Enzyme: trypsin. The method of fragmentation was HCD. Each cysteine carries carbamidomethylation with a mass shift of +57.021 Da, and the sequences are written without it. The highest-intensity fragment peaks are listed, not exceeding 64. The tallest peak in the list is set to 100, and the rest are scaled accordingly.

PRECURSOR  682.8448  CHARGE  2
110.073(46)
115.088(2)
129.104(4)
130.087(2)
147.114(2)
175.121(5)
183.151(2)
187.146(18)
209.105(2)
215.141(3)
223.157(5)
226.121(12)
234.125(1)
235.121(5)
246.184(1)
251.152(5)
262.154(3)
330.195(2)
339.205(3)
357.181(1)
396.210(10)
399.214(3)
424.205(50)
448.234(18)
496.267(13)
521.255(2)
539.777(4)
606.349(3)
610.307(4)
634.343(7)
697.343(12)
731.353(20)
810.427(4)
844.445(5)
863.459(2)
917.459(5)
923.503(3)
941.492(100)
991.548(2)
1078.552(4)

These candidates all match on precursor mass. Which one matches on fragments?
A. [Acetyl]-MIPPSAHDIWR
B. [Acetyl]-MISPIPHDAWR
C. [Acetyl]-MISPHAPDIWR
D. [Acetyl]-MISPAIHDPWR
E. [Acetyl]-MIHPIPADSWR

Option E. b and y ions that find a matching peak: 3 for A, 4 for B, 4 for C, 4 for D and 11 for E.

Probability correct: 95%
Identified fragments: y1 (175.121) | y3 (448.234) | y6 (731.353) | y7 (844.445) | y8 (941.492) | y9 (1078.552) | y9^2 (539.777) | b3 (424.205) | b4 (521.255) | b5 (634.343) | b8 (917.459) | a3 (396.210) | a5 (606.349) | int IH-CO (223.157) | int HP (235.121) | int IH (251.152) | Imm-H (110.073)